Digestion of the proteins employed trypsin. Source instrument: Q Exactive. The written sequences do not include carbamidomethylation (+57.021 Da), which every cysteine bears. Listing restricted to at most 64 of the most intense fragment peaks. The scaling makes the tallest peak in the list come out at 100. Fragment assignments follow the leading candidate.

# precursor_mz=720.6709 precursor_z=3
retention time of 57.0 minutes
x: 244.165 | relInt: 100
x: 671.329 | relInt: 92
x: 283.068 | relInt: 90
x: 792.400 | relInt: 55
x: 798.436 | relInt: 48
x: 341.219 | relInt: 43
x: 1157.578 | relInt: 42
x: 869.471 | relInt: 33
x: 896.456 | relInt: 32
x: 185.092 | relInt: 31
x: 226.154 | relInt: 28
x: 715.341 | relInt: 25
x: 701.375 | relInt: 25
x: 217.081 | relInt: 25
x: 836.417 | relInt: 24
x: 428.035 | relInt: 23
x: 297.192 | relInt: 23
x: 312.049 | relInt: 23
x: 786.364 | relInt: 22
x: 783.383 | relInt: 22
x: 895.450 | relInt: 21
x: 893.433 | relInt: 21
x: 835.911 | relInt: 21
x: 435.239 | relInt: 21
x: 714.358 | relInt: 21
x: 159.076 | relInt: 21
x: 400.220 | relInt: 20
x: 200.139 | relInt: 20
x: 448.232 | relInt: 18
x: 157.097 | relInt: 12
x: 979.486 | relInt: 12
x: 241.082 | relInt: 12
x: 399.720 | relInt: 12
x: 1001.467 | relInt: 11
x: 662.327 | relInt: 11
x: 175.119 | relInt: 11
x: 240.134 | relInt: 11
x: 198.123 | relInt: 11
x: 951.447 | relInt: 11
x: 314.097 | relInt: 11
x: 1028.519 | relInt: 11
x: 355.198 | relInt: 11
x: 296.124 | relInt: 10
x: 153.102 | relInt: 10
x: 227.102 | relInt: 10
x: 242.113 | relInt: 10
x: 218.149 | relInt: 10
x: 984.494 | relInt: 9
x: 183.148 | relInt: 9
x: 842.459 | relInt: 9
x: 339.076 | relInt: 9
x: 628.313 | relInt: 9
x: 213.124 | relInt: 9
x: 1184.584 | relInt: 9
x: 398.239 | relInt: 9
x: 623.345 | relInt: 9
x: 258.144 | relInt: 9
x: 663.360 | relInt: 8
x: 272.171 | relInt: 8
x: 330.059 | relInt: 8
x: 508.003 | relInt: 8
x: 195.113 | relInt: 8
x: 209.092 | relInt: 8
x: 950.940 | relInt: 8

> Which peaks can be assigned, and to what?
y2 +PK at 244.165 | y6 at 701.375 | y7 +P at 798.436 | y7(2+) at 399.720 | y8 +A at 869.471 | y8(2+) at 435.239 | y9 +D at 984.494 | y11 +AE at 1184.584 | y15(2+) at 792.400 | y16(2+) +S at 835.911 | y17(2+) +N[+0.9840] at 893.433 | y18(2+) +D at 950.940 | y19(2+) +T at 1001.467 | b2 +AS at 159.076 | y2-H2O at 226.154 | y3-H2O at 355.198 | y15-H2O(2+) at 783.383 | b3-H2O at 242.113 | internal APA at 240.134 | internal PAK at 297.192 | internal PSSK at 400.220 | y16(2+) isotope at 836.417 | y18(2+) isotope at 951.447

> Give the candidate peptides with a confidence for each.
ASTDN[+0.9840]SPSSKAEDAPAKEEPK
Assignment confidence: 0.98

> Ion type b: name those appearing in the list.
b2.

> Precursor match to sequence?
The error is +2.0 ppm relative to the theoretical m/z of 720.6695.